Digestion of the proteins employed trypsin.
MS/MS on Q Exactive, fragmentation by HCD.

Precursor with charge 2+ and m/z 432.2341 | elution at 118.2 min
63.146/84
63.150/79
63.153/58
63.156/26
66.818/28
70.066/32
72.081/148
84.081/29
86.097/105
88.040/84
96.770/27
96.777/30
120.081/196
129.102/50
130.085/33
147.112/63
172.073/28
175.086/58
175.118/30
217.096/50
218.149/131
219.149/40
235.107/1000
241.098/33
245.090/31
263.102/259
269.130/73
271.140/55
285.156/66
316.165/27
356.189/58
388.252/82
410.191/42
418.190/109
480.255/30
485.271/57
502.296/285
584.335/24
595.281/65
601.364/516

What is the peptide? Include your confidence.
DFVNGLAK, 0.99

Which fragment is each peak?
72.081 [imm(V)], 84.081 [imm(K-NH3)], 86.097 [imm(L/I)], 88.040 [a1], 120.081 [imm(F)], 129.102 [y1-H2O], 130.085 [y1-NH3], 147.112 [y1], 218.149 [y2], 235.107 [a2], 245.090 [b2-H2O], 263.102 [b2], 271.140 [internal VNG], 285.156 [internal NGL], 356.189 [internal NGLA], 388.252 [y4], 485.271 [y5-NH3], 502.296 [y5], 584.335 [y6-NH3], 601.364 [y6]

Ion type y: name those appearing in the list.
y1, y2, y4, y5 and y6.

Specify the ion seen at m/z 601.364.
m/z 601.364: y6, the last 6 residues (VNGLAK), charge 1+.

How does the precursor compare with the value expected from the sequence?
theoretical_mz=432.2347; error=-1.4 ppm.

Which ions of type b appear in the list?
b2.